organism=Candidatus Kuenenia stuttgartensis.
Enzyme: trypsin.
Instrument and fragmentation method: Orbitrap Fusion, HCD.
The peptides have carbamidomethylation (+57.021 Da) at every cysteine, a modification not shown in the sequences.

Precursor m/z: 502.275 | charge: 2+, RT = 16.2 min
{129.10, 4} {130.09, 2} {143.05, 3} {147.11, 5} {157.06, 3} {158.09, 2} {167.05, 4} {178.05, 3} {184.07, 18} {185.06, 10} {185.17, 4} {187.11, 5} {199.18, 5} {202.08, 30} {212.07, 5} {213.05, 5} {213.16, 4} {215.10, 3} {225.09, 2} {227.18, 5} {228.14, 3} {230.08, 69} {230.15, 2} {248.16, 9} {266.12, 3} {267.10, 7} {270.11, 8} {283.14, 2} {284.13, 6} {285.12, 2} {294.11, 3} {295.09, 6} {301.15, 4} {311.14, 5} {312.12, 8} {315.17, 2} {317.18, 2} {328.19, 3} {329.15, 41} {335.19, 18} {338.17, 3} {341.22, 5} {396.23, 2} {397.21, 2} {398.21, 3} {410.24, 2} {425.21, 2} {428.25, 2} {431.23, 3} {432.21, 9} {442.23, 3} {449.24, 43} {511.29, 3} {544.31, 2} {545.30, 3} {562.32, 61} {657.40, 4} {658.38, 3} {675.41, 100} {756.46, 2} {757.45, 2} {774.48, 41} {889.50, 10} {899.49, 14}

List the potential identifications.
NDVLINSTK
P(correct): 99%

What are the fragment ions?
y1	147.11
y2	248.16
y3	335.19
y4	449.24
y5	562.32
y6	675.41
y7	774.48
y8	889.50
b2	230.08
b3	329.15
b4	442.23
y1-H2O	129.10
y1-NH3	130.09
y2-H2O	230.15
y3-H2O	317.18
y4-H2O	431.23
y4-NH3	432.21
y5-H2O	544.31
y5-NH3	545.30
y6-H2O	657.40
y6-NH3	658.38
y7-H2O	756.46
y7-NH3	757.45
b2-H2O	212.07
b2-NH3	213.05
b3-H2O	311.14
b3-NH3	312.12
b4-NH3	425.21
a2	202.08
a3	301.15
internal VL-CO	185.17
internal DV-CO	187.11
internal LI-CO	199.18
internal VL	213.16
internal DV	215.10
internal LI	227.18
internal IN	228.14
internal INS	315.17
internal DVL	328.19
internal LIN	341.22
internal LINS	428.25